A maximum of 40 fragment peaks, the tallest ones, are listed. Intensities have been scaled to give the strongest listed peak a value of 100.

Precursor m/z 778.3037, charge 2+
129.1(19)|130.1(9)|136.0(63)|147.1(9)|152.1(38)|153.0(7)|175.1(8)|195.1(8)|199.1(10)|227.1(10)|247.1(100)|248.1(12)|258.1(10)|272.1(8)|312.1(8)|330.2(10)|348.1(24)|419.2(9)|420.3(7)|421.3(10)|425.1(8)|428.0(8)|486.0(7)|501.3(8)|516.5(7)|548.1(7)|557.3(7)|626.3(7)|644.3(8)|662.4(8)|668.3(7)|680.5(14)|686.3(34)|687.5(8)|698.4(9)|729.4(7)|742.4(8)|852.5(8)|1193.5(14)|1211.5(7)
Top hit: not identified

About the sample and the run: Sample species: Mus musculus. Note that the instrument was Orbitrap Fusion Lumos. Expect fragment mass errors of up to 0.5 m/z.